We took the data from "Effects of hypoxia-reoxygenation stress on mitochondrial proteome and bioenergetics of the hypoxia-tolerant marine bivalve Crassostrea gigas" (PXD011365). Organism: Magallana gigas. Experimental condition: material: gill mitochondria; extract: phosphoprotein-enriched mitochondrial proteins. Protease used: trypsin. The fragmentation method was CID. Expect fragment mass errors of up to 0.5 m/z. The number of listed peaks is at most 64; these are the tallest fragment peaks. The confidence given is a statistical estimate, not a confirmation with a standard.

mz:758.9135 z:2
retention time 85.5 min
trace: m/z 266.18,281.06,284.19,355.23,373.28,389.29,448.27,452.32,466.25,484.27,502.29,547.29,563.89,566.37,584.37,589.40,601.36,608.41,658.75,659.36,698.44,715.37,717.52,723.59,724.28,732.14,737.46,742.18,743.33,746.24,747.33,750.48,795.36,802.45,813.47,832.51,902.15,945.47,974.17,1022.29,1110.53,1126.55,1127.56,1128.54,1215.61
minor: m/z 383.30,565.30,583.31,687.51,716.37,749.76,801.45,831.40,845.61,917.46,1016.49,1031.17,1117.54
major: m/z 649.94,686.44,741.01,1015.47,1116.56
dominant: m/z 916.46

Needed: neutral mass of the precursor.
Evaluating 2 × (m/z − 1.00728) gives 1515.812 Da.

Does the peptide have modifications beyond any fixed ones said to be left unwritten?
Modifications to report: none.

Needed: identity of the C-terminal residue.
Residue: arginine (R).

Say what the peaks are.
389.29: y3
589.40: y5
686.44: y6
801.45: y7
916.46: y8
1116.56: y10
1215.61: y11
608.41: y11++
658.75: y12++
601.36: b6
716.37: b7
831.40: b8
1128.54: b11
649.94: y12-H2O++
284.19: b3-H2O
383.30: b4-H2O
583.31: b6-H2O
698.44: b7-H2O
813.47: b8-H2O
1110.53: b11-H2O
373.28: a4
1015.47: y9 or b10
749.76: parent-H2O++
584.37: b6-H2O 13C
687.51: y6 13C
717.52: b7 13C
802.45: y7 13C
832.51: b8 13C
917.46: y8 13C
1117.54: y10 13C

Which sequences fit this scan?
{"LSTVTVDDPSLTIR": "99%"}